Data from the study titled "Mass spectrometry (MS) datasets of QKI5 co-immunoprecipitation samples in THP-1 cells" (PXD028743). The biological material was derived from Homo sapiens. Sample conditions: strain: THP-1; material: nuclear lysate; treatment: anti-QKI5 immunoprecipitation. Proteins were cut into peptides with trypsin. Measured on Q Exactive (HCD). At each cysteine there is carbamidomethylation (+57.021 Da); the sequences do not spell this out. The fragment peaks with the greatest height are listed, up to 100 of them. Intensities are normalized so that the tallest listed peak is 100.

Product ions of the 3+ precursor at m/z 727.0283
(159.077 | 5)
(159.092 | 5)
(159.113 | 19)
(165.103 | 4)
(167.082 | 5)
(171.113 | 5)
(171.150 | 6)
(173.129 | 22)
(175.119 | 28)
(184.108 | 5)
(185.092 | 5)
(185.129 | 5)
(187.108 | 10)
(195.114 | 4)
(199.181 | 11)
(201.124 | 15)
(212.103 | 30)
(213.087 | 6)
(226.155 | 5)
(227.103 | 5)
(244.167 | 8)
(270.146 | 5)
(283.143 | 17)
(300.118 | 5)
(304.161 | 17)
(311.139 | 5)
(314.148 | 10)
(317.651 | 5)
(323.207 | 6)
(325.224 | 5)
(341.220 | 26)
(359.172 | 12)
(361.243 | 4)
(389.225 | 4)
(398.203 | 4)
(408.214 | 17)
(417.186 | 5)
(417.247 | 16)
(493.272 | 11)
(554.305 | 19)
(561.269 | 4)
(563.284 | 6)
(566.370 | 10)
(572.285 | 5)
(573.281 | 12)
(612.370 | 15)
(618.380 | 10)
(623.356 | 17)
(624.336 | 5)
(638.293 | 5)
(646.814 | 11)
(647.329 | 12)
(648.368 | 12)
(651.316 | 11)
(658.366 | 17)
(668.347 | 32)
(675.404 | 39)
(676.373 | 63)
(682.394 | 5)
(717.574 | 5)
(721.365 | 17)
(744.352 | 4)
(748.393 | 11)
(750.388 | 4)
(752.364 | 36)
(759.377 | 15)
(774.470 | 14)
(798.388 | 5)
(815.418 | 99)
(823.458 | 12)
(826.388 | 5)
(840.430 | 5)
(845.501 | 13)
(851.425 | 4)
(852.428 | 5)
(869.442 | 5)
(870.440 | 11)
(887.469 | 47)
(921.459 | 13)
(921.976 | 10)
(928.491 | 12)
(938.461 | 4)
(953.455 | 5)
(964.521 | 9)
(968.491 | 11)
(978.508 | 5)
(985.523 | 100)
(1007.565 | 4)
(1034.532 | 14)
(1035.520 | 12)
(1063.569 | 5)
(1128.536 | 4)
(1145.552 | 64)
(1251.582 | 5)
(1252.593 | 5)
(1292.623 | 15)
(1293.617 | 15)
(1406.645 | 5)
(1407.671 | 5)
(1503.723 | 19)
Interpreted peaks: y1 +R at 175.119, y2 +E at 304.161, y3 +L at 417.247, y4 +H at 554.305, y5 +N at 668.347, y6 +F at 815.418, y6 2+ at 408.214, y7 +I at 928.491, y8 +G at 985.523, y8 2+ at 493.272, y9 +C at 1145.552, y9 2+ at 573.281, y10 +F at 1292.623, y10 2+ at 646.814, y11 +N at 1406.645, y12 +P at 1503.723, y12 2+ at 752.364, y14 2+ +SL at 852.428, b3 +KLM[Oxidation] at 389.225, b3 2+ at 195.114, b5 +SS at 563.284, b6 +L at 676.373, b8 +PN at 887.469, b9 +F at 1034.532, b11 +CG at 1251.582, b16 2+ at 938.461, y5-NH3 at 651.316, y6-NH3 at 798.388, y8-NH3 at 968.491, y9-NH3 at 1128.536, y10-NH3 2+ at 638.293, b3-CH4SO at 325.224, b6-CH4SO at 612.370, b6-H2O at 658.366, b8-H2O at 869.442, b8-NH3 at 870.440, precursor-NH3 3+ at 721.365, int(GI) at 171.113, int(SL-CO) at 173.129, int(PN-CO) at 184.108, int(SL) at 201.124, int(PN) at 212.103, int(PNF) at 359.172, b11 13C at 1252.593, y10 13C at 1293.617
What it could be:
- KLM[Oxidation]SSLPNFCGIFNHLER (prob. 99%)
PTMs: oxidation on M3 | Formula: C96H151N27O27S2 | Mass error: -3.8 ppm | Bonds covered: 15 of 17 | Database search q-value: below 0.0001 | Measured neutral mass: 2178.063 Da | Order taken from the database: K1-M3